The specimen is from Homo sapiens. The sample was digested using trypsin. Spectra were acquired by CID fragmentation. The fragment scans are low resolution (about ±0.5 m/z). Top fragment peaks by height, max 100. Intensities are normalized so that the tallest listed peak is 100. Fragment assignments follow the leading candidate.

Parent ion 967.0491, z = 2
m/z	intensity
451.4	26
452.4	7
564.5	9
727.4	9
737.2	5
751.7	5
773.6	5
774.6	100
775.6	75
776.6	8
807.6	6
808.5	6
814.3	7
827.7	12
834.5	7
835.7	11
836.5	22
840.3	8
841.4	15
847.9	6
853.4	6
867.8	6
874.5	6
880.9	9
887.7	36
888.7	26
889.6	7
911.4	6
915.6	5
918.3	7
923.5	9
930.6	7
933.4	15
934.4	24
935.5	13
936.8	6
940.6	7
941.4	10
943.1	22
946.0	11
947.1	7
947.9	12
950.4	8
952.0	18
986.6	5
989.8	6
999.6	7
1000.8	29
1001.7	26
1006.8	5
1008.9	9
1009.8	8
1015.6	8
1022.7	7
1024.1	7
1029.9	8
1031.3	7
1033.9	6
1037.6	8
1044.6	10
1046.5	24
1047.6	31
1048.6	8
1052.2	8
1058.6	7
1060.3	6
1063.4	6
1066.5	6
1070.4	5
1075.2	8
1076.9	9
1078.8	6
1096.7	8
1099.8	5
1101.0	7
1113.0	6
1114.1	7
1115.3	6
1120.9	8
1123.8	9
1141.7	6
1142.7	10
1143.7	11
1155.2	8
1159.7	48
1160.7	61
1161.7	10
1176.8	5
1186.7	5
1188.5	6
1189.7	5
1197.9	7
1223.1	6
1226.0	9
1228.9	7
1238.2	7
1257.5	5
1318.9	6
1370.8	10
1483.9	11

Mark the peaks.
y1 451.4
y1 M+1 452.4
y2 564.5
y4 774.6
b7 834.5
y5 887.7
y5 M+1 888.7
b8 933.4
y6 1000.8
b9 1046.5
y7 1099.8
b10-18 1141.7
b10 1159.7

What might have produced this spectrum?
FGDPEC[Carbamidomethyl]QVILPLLK[TMTpro]
Estimated probability: 99%

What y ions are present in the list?
y1, y2, y4, y5, y6 and y7.

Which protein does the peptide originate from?
Trifunctional purine biosynthetic protein adenosine-3 (GART, P22102), residues 293 to 306.

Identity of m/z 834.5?
For m/z 834.5, the assignment is b7: the first 7 residues (FGDPECQ), charge 1+.